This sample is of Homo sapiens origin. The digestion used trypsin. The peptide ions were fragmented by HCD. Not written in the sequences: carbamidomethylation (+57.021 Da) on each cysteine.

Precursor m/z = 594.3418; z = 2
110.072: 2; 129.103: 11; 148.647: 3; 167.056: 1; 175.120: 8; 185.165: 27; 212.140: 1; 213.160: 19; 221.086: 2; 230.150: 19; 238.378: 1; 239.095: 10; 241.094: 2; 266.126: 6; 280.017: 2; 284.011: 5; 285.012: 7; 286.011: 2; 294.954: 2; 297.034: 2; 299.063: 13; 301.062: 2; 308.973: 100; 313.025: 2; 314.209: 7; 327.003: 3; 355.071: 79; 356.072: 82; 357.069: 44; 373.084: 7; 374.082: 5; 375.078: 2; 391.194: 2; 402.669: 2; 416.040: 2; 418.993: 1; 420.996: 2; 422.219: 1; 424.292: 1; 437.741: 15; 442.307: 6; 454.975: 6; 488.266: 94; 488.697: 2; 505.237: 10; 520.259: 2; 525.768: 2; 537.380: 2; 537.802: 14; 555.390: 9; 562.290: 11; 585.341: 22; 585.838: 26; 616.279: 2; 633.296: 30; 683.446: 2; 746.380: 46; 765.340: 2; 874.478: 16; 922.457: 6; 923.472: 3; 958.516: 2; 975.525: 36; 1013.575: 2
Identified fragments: 175.120: y1 +R; 391.194: y3 +SE; 505.237: y4 +N; 633.296: y5 +Q; 746.380: y6 +L; 874.478: y7 +K; 437.741: y7^2; 975.525: y8 +T; 488.266: y8^2; 537.802: y9^2 +V; 213.160: b2 +LV; 314.209: b3 +T; 442.307: b4 +K; 555.390: b5 +L; 683.446: b6 +Q; 1013.575: b9 +NSE; 616.279: y5-NH3; 424.292: b4-H2O; 537.380: b5-H2O; 185.165: a2; 585.341: precursor-H2O^2; 585.838: precursor-NH3^2; 212.140: internal-TK-H2O; 230.150: internal-TK
Top hit: LVTKLQNSER
Posterior probability: 99%
Modifications: none | Chemical formula: C50H90N16O17 | Calculated monoisotopic mass: 1186.6670 Da | Explained intensity: 49% | Bond coverage: 8 of 9 | Species: Homo sapiens | Observed mass: 1186.669 Da | Order not shown by the fragments: S8-E9